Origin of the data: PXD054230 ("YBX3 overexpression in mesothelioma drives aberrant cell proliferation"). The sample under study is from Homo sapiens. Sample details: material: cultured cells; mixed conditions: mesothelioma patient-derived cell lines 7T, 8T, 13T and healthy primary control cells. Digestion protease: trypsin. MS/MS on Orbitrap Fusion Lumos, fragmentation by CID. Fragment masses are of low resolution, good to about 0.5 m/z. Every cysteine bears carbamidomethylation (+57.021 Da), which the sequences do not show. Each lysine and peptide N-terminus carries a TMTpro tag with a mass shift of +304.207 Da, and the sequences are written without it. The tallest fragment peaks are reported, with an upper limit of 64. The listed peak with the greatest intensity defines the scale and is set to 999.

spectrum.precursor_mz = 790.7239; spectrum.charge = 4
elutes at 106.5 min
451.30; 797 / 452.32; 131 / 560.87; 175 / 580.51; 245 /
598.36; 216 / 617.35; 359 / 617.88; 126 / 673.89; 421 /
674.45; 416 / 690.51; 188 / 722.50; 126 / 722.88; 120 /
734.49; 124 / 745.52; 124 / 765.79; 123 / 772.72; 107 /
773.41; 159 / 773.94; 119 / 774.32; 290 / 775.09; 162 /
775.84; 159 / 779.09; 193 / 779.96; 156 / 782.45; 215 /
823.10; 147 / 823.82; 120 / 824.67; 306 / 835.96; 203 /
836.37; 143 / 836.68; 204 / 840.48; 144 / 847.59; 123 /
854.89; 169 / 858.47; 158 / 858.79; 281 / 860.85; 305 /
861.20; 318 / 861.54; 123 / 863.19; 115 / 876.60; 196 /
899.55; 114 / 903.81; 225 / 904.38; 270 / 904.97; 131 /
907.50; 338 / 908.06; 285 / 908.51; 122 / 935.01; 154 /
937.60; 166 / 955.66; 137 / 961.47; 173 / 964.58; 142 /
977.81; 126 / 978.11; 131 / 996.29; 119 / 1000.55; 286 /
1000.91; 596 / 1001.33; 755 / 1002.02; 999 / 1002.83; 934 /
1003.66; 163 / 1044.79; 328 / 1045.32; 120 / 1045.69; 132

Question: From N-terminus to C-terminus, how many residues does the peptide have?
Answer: Number of residues: 16.

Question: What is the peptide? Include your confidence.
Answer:
  KYGYILPDITKDELFK (confidence 0.99)

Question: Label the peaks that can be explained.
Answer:
  451.30 y1
  452.32 y1 isotope
  560.87 b4++
  598.36 y2
  617.35 b5++
  673.89 b6++
  722.50 b7++
  836.68 b9++
  840.48 y4
  907.50 y10++
  955.66 y5

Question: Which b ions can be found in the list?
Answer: b4, b5, b6, b7 and b9.

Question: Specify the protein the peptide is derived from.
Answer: Large ribosomal subunit protein uL15m (MRPL15, Q9P015), residues 239 to 254.